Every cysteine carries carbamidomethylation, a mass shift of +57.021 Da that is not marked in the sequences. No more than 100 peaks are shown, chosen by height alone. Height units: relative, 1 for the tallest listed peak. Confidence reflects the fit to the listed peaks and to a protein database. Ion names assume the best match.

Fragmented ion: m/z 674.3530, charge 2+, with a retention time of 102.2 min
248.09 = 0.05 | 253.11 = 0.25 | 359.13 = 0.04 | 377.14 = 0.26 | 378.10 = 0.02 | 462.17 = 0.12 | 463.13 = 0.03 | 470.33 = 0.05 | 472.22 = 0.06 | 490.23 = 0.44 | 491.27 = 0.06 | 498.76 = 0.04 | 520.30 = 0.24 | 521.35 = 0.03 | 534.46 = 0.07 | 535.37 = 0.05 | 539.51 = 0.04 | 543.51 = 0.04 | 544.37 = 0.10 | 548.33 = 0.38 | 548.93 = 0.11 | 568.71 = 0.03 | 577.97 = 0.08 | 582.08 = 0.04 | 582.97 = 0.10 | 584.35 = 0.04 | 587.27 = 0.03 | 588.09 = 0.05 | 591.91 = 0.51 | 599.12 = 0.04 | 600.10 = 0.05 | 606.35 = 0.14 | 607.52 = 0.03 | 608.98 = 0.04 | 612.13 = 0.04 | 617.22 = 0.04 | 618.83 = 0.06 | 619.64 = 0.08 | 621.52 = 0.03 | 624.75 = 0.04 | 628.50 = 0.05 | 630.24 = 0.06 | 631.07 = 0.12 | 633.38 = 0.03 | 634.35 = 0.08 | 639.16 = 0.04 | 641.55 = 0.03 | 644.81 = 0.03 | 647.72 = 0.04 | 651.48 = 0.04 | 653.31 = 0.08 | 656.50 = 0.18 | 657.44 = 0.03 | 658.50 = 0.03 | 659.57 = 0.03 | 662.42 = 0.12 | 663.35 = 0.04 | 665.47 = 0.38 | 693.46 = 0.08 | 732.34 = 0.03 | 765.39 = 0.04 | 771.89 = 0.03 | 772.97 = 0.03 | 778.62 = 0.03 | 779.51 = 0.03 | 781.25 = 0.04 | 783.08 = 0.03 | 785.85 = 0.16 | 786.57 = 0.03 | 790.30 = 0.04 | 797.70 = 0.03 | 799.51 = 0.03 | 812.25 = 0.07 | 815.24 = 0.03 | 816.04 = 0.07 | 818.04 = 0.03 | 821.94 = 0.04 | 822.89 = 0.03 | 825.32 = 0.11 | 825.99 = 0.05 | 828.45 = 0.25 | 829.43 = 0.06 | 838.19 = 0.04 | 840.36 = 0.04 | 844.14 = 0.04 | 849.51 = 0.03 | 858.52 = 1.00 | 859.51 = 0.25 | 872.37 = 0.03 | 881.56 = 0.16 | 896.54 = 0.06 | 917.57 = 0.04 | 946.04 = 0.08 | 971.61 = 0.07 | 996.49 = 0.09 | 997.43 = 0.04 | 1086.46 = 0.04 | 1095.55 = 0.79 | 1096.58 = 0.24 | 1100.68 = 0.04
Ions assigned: 253.11 (y2), 520.30 (y5), 633.38 (y6), 858.52 (y8), 971.61 (y9), 1100.68 (y10), 248.09 (b2), 377.14 (b3), 490.23 (b4), 587.27 (b5), 828.45 (b7), 996.49 (b9), 1095.55 (b10), 548.33 (b10²⁺), 591.91 (b11²⁺), 359.13 (b3-H2O), 472.22 (b4-H2O), 462.17 (a4), 665.47 (precursor-H2O²⁺), 378.10 (b3 M+1), 491.27 (b4 M+1), 521.35 (y5 M+1), 829.43 (b7 M+1), 859.51 (y8 M+1), 997.43 (b9 M+1), 1096.58 (b10 M+1)
Call: CSEIPKLPAVSF (firm, 99%)
Molecular formula: C61H98N14O18S
Matched intensity: 59%
From protein: Napsin-A (NAPSA, O96009)
Residues: 317-328
Observed mass: 1346.691 Da
Residues whose order the peaks leave open: C1-S2, P8-A9

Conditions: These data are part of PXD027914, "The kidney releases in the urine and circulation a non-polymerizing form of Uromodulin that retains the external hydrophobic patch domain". The sample material stems from Homo sapiens. Conditions of this sample: method: Orbitrap Fusion Lumos, chymotrypsin digest, CID. The protein sample was treated with chymotrypsin for digestion. Fragment ions were generated by CID. Fragment m/z values are accurate only to about 0.5.